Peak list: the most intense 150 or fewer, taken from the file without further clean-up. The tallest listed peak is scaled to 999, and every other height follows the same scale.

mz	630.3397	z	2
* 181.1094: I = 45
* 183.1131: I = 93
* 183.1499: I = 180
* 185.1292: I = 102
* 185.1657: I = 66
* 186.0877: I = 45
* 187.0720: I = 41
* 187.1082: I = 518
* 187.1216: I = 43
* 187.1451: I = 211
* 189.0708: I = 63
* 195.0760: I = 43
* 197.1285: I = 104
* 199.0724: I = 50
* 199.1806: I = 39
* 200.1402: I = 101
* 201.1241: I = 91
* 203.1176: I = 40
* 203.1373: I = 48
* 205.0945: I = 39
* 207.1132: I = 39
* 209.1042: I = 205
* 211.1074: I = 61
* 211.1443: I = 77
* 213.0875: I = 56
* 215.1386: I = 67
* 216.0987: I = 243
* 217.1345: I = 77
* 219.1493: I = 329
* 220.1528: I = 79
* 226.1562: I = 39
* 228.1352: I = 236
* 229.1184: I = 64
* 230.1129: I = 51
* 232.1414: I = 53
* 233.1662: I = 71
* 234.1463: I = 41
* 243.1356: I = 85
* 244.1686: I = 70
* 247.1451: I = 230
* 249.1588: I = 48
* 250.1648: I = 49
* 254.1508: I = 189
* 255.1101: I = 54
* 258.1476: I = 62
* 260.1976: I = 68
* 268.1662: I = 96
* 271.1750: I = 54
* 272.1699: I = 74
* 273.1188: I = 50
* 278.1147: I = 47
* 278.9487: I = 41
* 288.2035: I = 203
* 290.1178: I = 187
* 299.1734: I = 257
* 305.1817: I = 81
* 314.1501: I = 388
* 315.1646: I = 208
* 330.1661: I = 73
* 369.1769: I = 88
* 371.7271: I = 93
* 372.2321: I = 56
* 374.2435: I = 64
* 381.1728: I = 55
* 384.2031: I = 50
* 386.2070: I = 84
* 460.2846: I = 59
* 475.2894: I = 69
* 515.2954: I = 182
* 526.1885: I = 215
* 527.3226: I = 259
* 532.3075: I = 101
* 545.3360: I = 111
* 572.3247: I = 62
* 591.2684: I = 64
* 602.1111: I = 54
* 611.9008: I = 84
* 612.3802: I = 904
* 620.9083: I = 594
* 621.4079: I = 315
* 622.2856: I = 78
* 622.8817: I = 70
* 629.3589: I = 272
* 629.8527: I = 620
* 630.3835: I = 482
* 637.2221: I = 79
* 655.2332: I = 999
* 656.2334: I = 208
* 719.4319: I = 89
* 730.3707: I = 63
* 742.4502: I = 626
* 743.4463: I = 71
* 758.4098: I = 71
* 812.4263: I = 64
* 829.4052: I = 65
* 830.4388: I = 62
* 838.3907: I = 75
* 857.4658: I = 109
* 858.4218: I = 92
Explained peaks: 189.0708 = b2, 260.1976 = y2, 290.1178 = b3, 371.7271 = y7++, 372.2321 = y7++ M+1, 374.2435 = y3, 475.2894 = y4, 532.3075 = y5, 742.4502 = y7, 857.4658 = y8
Possible identities:
* MGTLDPLGTNIK - fairly confident
Modifications: none
Molecular formula: C54H94N14O18S
Calculated monoisotopic mass: 1258.6591 Da
Precursor error: +4.5 ppm
Matched intensity: 10%
Precursor neutral mass: 1258.665 Da
Order taken from the database: M1-G2, P6-L7, I11-K12

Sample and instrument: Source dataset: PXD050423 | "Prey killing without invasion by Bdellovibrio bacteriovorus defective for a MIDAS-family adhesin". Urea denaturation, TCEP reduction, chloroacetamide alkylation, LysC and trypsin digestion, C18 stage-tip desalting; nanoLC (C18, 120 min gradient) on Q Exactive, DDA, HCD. Sample conditions: organism: Escherichia coli prey with Bdellovibrio bacteriovorus predator; strain: B. bacteriovorus HD100 Δbd0875 on E. coli S17-1; material: empty bdelloplasts enriched by Percoll gradient; genotype: predator deletion of bd0875 (MIDAS adhesin). Digest: trypsin. Run on Q Exactive, fragmented with HCD.